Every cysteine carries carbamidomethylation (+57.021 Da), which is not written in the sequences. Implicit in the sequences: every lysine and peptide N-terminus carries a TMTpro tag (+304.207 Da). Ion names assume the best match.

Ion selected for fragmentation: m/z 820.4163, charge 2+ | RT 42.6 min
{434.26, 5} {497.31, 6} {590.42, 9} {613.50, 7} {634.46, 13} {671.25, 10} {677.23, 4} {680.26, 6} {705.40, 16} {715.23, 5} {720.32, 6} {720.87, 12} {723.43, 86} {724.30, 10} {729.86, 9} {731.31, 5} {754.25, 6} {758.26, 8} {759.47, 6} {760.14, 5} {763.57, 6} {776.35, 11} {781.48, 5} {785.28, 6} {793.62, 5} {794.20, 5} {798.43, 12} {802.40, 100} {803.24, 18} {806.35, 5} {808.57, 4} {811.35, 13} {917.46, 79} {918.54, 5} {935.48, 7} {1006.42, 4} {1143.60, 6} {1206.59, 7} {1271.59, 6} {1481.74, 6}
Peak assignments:
497.31	y4
723.43	y6
935.48	y8
1006.42	y9
1206.59	y11
434.26	b1
634.46	b3
705.40	b4
802.40	b5
917.46	b6
1143.60	b8
1271.59	b9
811.35	prec-H2O^2+
724.30	y6 isotope
803.24	b5 isotope
Interpretation: EAEAPDPEQPPR (confidence 0.99)
Chemical formula: C64[13C]7H111N17[15N]2O25; Calculated mass: 1638.8174 Da; Precursor error: +0.4 ppm; Bond coverage: 7 of 11; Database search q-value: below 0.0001; Protein: Inosine-5'-monophosphate dehydrogenase (KY5_7545, A0A291QM70); Protein positions: 60-71; Order not shown by the fragments: A2-E3, P7-E8, P10-R12

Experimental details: Biological source: Streptomyces formicae. The sample: material: whole-cell biomass; medium: SFM agar; time: 5 days growth. Enzymatic digestion was performed using trypsin. Instrument: Orbitrap Eclipse, CID. MS2 resolution: low (0.5 m/z tolerance).